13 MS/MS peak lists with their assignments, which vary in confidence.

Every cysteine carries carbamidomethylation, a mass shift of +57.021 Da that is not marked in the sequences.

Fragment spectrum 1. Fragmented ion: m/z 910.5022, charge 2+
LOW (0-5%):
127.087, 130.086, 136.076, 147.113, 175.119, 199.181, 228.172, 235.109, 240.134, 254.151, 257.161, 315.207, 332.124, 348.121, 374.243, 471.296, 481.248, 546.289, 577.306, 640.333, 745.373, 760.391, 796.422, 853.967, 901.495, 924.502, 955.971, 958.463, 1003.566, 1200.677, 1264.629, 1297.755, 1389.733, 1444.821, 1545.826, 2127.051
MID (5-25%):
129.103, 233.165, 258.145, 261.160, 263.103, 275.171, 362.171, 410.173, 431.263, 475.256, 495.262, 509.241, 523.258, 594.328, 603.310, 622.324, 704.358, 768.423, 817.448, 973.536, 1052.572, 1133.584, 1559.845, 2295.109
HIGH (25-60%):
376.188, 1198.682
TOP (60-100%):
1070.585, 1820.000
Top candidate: IFDFVKPGVITGDGVQK
Estimated confidence: 99%
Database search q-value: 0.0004
Peaks accounted for: y11 = 1070.585; parent = 1820.000; b3 = 376.188; y12 = 1198.682; b4 = 523.258; a4 = 495.262; y1-H2O = 129.103; y4 = 431.263; y7 = 704.358; int FDFV = 509.241; b5 = 622.324; int FDF = 410.173; b2 = 261.160; y2-NH3 = 258.145; int DFV = 362.171; a5 = 594.328; y11-H2O = 1052.572; y6 = 603.310; y15 = 1559.845; y2 = 275.171; y8 = 817.448; y10 = 973.536; int FD = 263.103; a2 = 233.165; y2-H2O = 257.161; int VK = 228.172; y13 = 1297.755; y14 = 1444.821; y1 = 147.113; b9 = 1003.566; b15 = 1545.826; y16++ = 853.967; parent-H2O++ = 901.495; b13 = 1389.733; y3 = 374.243; int PGV = 254.151; y1-NH3 = 130.086; b11-NH3 = 1200.677; y5 = 546.289; int FD-CO = 235.109

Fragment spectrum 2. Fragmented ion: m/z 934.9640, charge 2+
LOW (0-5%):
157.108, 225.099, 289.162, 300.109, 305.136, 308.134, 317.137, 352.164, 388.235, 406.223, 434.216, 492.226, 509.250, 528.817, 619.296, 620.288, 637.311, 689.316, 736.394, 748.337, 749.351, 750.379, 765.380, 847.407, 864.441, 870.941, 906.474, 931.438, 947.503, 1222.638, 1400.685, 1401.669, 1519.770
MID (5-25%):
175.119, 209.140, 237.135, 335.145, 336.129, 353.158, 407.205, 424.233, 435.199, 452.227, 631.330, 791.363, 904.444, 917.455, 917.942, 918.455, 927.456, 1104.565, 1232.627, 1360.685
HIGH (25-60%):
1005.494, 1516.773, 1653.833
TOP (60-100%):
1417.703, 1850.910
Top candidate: QSHVGQQVTLCGWVNR
Estimated confidence: 99%
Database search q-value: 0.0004
Peaks accounted for: y12 = 1417.703; y14 = 1653.833; y8 = 1005.494; y13 = 1516.773; b3 = 353.158; y10 = 1232.627; y6 = 791.363; y9 = 1104.565; b3-NH3 = 336.129; y7 = 904.444; b3-H2O = 335.145; y11 = 1360.685; b4 = 452.227; b4-NH3 = 435.199; y5 = 631.330; int HV = 237.135; y1 = 175.119; a4 = 424.233; int HV-CO = 209.140; b5-NH3 = 492.226; y2 = 289.162; y12-NH3 = 1400.685; y15++ = 870.941; b8-NH3 = 847.407; b6-NH3 = 620.288; b8 = 864.441; b4-H2O = 434.216; b7-NH3 = 748.337; y12-NH3 isotope = 1401.669; int SH = 225.099; b5 = 509.250; y13-NH3++ = 750.379; b7-NH3 isotope = 749.351; b6-H2O = 619.296; b6 = 637.311; y1-H2O = 157.108; y3 = 388.235

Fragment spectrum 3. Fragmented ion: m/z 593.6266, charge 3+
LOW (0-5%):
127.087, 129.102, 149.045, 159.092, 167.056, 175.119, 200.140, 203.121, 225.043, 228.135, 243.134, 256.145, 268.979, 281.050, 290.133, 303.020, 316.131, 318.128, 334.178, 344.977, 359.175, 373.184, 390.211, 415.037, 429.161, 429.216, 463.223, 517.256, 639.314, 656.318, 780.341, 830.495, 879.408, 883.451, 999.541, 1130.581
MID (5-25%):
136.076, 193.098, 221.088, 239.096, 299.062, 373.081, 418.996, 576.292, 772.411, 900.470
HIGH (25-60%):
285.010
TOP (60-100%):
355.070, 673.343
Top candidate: GYIEWMVQVPWNTR
Estimated confidence: 99%
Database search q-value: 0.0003
Peaks accounted for: y5 = 673.343; y6 = 772.411; imm Y = 136.076; a2 = 193.098; y4 = 576.292; y7 = 900.470; b6 = 780.341; y3 = 390.211; y5-NH3 = 656.318; imm W = 159.092; y8 = 999.541; y1 = 175.119; b7 = 879.408; int IEW = 429.216; int MVQ = 359.175; b3 = 334.178; y7-NH3 = 883.451; b4 = 463.223; y3-NH3 = 373.184; y9 = 1130.581

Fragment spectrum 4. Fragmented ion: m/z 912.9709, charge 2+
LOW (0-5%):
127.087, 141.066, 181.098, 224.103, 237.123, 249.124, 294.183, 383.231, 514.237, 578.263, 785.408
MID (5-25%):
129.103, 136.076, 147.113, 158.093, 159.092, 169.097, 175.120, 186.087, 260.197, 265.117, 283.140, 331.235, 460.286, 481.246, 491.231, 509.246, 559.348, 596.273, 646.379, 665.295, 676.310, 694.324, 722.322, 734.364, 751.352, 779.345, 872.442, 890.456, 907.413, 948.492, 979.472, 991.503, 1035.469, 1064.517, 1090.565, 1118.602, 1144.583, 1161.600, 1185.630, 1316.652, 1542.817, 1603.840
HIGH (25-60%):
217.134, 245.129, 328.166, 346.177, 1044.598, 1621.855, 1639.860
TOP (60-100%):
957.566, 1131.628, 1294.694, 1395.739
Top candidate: NAPFTYSSPTLSVEALK
Estimated confidence: 99%
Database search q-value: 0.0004
Peaks accounted for: y11 = 1131.628; y9 = 957.566; y13 = 1395.739; y12 = 1294.694; y15 = 1639.860; y10 = 1044.598; int PF-CO = 217.134; int PFT = 346.177; int PF = 245.129; y15-H2O = 1621.855; int PFT-H2O = 328.166; b3 = 283.140; y14 = 1542.817; y6 = 646.379; imm Y = 136.076; a2 = 158.093; y1 = 147.113; b2 = 186.087; b6-H2O = 676.310; y1-H2O = 129.103; y3 = 331.235; int PFTY = 509.246; int TY = 265.117; b6 = 694.324; int AP = 169.097; y2 = 260.197; int PFTYS = 596.273; y5 = 559.348; int TY-CO = 237.123; b5-NH3 = 514.237; int FT = 249.124

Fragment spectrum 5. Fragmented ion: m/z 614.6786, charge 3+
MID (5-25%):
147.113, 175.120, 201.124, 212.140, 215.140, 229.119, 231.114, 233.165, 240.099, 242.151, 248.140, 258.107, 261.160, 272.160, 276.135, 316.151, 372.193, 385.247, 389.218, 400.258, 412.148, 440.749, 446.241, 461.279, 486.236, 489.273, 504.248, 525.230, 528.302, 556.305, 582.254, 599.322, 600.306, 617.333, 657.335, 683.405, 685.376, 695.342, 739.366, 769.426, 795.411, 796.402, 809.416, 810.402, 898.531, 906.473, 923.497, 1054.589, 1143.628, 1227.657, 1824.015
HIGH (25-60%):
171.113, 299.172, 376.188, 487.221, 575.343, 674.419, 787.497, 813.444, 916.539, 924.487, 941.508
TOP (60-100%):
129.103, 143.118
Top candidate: QQIEKEAVEIVSEVLK
Estimated confidence: 90%
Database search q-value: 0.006
Peaks accounted for: y1-H2O = 129.103; y8 = 916.539; y7 = 787.497; y5 = 575.343; b7-NH3 = 810.402; y7-H2O++ = 385.247; b7-H2O = 809.416; b2-NH3 = 240.099; b6-NH3 = 739.366; y8-H2O = 898.531; y1 = 147.113

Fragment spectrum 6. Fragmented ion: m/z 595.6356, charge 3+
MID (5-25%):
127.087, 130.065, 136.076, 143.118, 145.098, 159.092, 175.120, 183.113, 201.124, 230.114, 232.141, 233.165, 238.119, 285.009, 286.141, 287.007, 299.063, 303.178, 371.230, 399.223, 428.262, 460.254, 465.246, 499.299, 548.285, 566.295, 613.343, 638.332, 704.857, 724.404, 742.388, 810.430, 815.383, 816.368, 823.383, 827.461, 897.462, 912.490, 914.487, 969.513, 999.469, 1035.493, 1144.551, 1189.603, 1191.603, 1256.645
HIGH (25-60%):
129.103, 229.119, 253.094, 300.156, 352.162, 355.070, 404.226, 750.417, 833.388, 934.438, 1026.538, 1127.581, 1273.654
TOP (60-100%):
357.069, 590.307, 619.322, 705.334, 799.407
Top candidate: DHVLTALTTQDWTAGR
Estimated confidence: 99%
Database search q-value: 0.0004
Peaks accounted for: y6 = 705.334; y5 = 590.307; b6-H2O = 619.322; b2 = 253.094; y7 = 833.388; b3 = 352.162; y4 = 404.226; y8 = 934.438; b7 = 750.417; b5-H2O = 548.285; y1 = 175.120; y7-NH3 = 816.368; imm W = 159.092; y3 = 303.178; b5 = 566.295; b4 = 465.246; y7-H2O = 815.383; y9 = 1035.493; int TQ = 230.114; y2 = 232.141

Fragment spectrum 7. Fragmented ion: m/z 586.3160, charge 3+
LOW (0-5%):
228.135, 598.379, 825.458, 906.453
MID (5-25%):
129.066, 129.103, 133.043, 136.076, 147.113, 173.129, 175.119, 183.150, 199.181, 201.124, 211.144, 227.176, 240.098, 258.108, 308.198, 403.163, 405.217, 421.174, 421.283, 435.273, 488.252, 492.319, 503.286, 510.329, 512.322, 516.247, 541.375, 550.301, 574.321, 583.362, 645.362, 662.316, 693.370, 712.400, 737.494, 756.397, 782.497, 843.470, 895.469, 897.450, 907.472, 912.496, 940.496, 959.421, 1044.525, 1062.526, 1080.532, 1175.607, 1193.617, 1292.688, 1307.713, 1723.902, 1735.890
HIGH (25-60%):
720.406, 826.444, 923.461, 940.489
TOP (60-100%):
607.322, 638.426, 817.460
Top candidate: LRELAENNPLGDFLR
Estimated confidence: 99%
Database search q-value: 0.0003
Peaks accounted for: y7 = 817.460; y5 = 607.322; b8 = 940.489; y6 = 720.406; b8-NH3 = 923.461; b7 = 826.444; b6 = 712.400; y3 = 435.273; y1 = 175.119; b5 = 583.362; int PL-CO = 183.150; a8 = 912.496; b4 = 512.322; y4 = 550.301; int PL = 211.144; b7-NH3++ = 405.217

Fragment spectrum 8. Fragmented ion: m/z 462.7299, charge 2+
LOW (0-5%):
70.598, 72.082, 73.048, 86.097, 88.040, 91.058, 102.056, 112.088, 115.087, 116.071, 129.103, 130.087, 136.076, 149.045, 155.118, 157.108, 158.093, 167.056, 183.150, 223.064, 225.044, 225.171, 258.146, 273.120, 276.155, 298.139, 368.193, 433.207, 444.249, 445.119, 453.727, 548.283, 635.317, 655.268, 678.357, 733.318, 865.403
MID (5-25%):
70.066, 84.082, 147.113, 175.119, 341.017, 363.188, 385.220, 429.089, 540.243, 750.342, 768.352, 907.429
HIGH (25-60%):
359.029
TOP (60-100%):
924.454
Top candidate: RLDYSDR
Estimated confidence: 99%
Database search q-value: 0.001
Peaks accounted for: parent = 924.454; y1 = 175.119; b6 = 750.342; b3 = 385.220; y4 = 540.243; y6 = 768.352; imm R-NH3 = 112.088; y1-NH3 = 158.093; b6-NH3 = 733.318; y5 = 655.268; y1-H2O = 157.108; b4 = 548.283; b5 = 635.317; imm L/I = 86.097; imm Y = 136.076; parent-H2O++ = 453.727; b3-NH3 = 368.193; y2-NH3 = 273.120; imm D = 88.040

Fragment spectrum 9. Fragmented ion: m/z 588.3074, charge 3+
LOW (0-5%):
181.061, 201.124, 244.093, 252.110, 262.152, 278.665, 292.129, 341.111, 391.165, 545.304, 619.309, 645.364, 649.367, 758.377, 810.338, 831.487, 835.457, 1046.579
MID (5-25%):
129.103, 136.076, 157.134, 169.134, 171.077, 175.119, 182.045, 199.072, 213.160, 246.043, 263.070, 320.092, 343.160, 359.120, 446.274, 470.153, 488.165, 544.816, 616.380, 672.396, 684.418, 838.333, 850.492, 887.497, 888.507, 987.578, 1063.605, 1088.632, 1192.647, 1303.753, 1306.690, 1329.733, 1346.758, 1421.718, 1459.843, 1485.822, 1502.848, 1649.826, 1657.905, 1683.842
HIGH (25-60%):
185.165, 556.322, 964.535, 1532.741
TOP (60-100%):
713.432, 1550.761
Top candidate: LVEDNEVNHPGLAISR
Estimated confidence: 99%
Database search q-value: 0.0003
Peaks accounted for: y7 = 713.432; y14 = 1550.761; a2 = 185.165; y14-H2O = 1532.741; y9 = 964.535; y13 = 1421.718; y8 = 850.492; y12 = 1306.690; y10 = 1063.605; b2 = 213.160; y15 = 1649.826; y1 = 175.119; y6 = 616.380; int EDNE = 488.165; y11 = 1192.647; y4 = 446.274; int EDN = 359.120; int NEV = 343.160; int IS = 201.124; int NH = 252.110; int NE = 244.093; int EDN-H2O = 341.111; y2 = 262.152; y10-NH3 = 1046.579

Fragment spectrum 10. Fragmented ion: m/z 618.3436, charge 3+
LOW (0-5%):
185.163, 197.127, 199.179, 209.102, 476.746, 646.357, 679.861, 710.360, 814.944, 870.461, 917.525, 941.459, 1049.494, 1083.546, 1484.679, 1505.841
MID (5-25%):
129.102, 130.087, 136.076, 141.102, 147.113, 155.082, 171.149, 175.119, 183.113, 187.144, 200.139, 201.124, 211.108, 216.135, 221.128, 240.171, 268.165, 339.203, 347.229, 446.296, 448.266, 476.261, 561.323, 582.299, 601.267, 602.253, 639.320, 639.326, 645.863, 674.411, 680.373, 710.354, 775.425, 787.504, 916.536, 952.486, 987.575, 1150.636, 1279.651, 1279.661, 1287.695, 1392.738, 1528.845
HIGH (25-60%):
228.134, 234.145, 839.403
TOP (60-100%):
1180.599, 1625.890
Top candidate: INPGLAHYAEIIDVLSK
Estimated confidence: 99%
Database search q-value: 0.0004
Peaks accounted for: y15 = 1625.890; b2 = 228.134; y2 = 234.145; int PGLAH = 476.261; y9 = 987.575; y11 = 1287.695; int LS-H2O = 183.113; y10 = 1150.636; y5 = 561.323; imm Y = 136.076; y1-H2O = 129.102; y4 = 446.296; b2-NH3 = 211.108; y6 = 674.411; y3 = 347.229; y14 = 1528.845; y1 = 147.113; int PGL = 268.165; a2 = 200.139; y8 = 916.536; int PGLAHY = 639.326; y2-H2O = 216.135; int PGLA = 339.203; int PG = 155.082; y1-NH3 = 130.087; int LS = 201.124; int AH = 209.102; y8 isotope = 917.525

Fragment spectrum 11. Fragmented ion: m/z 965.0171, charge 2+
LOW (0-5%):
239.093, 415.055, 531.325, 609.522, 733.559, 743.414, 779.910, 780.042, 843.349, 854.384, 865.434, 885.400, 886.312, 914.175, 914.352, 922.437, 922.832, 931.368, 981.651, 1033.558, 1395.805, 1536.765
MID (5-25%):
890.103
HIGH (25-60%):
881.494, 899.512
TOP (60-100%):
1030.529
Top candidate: EQATQEVLMAAAVGKLNR
Estimated confidence: 60%
Peaks accounted for: y9 = 899.512

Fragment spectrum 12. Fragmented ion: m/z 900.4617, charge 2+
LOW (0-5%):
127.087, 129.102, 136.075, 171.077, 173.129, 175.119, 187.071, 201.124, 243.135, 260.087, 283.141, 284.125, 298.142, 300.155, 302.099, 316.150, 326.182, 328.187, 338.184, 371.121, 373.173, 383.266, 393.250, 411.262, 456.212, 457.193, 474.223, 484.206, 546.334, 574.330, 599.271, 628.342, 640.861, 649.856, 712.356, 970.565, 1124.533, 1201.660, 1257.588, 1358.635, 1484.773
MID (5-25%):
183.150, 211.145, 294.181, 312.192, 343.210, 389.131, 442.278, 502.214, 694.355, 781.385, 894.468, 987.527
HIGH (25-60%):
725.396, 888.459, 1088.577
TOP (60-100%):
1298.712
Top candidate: LSDGEPLTVYPGEVPAR
Estimated confidence: 99%
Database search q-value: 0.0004
Peaks accounted for: y12 = 1298.712; y7 = 725.396; y8 = 888.459; y10 = 1088.577; y9 = 987.527; y3 = 343.210; int SDGE = 389.131; y4 = 442.278; int PLT-H2O = 294.181; int PL-CO = 183.150; b5 = 502.214; int PLT = 312.192; int PL = 211.145; y1 = 175.119; y12++ = 649.856; a5 = 474.223; b5-H2O = 484.206; int DGE = 302.099; b2 = 201.124; int GE = 187.071; imm Y = 136.075; int PLTV = 411.262; y11 = 1201.660; y12-H2O++ = 640.861; int SDG = 260.087; a2 = 173.129; int PLTVY = 574.330; y3-NH3 = 326.182; b3-H2O = 298.142; b4 = 373.173; y14 = 1484.773; y6 = 628.342; b7 = 712.356; b6 = 599.271; b3 = 316.150; int GEP = 284.125

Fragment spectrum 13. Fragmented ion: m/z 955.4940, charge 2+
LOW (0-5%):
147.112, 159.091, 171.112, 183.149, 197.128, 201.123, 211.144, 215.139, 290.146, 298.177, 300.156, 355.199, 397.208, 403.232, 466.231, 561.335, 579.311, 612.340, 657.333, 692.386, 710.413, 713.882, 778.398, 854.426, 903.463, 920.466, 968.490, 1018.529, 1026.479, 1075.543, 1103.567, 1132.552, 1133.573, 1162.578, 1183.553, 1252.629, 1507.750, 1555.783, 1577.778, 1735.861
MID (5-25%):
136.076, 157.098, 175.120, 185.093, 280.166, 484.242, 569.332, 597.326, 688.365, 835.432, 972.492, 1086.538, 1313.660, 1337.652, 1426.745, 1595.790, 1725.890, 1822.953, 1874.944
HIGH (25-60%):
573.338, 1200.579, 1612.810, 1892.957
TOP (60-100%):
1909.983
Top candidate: SPIGELINNHFDGLIDR
Estimated confidence: 99%
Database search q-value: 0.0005
Peaks accounted for: parent = 1909.983; y10 = 1200.579; y14 = 1612.810; y5 = 573.338; y11 = 1313.660; y1 = 175.120; y8 = 972.492; y9 = 1086.538; b6 = 597.326; y15 = 1725.890; y12 = 1426.745; b5 = 484.242; y7 = 835.432; y14-NH3 = 1595.790; y6 = 688.365; y16 = 1822.953; b2 = 185.093; b12 = 1337.652; a6 = 569.332; b3-H2O = 280.166; a2 = 157.098; b16 = 1735.861; y3 = 403.232; y2 = 290.146; y10-NH3 = 1183.553; b7 = 710.413; b4 = 355.199; y12++ = 713.882; b3 = 298.177; y13 = 1555.783; int IGE = 300.156; int PIGE = 397.208; y11++ = 657.333; b10 = 1075.543; b5-H2O = 466.231; y16-NH3++ = 903.463; int PI-CO = 183.149; b6-H2O = 579.311; b14 = 1507.750; y13++ = 778.398; int PI = 211.144; int IG = 171.112

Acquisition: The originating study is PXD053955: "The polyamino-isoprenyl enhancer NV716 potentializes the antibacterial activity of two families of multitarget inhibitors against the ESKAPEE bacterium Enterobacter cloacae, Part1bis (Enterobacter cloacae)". Species of origin: Enterobacter cloacae. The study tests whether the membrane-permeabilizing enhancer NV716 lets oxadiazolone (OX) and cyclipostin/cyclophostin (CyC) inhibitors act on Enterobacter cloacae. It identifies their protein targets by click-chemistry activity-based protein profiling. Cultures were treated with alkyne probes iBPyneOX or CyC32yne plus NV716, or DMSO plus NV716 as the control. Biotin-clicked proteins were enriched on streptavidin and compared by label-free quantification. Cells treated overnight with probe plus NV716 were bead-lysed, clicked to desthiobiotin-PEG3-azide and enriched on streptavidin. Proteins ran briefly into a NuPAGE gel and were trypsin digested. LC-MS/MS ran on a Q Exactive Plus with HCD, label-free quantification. The protein sample was treated with trypsin for digestion. The peptides were measured on Q Exactive Plus. Where isotope peaks gave a fragment's charge, it was converted to its singly charged m/z.